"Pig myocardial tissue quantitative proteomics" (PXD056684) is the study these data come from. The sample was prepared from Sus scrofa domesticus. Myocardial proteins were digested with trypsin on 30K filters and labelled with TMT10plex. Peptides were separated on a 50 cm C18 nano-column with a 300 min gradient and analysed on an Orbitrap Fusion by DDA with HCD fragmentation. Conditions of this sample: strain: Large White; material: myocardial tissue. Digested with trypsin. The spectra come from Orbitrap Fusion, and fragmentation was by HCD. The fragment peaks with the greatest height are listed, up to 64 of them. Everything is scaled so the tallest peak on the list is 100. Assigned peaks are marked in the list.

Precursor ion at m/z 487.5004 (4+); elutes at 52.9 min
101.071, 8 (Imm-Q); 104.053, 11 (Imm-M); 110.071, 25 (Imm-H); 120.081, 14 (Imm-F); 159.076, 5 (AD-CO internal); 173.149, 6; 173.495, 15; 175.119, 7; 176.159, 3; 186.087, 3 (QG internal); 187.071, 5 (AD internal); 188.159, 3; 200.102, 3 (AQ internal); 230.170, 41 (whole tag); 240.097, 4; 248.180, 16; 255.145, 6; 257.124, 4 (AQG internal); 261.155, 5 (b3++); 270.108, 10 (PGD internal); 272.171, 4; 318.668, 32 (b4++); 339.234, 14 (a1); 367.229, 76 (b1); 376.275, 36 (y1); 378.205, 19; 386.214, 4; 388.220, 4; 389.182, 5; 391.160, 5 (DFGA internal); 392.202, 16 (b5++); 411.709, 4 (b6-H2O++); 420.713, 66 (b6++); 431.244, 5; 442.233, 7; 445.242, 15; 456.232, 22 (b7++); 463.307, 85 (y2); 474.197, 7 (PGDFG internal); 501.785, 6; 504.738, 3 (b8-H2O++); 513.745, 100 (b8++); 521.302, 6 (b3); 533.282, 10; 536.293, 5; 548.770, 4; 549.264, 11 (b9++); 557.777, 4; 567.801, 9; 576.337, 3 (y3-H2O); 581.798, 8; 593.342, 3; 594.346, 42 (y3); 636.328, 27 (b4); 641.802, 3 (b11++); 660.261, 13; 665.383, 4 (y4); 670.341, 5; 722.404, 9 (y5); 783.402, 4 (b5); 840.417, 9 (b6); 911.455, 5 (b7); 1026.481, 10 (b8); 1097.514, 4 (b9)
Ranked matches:
1) [+229.1629]-HPGDFGADAQGAMSK[+229.1629] 99%
Calculated mass: 1945.9722 Da
Observed mass: 1945.972 Da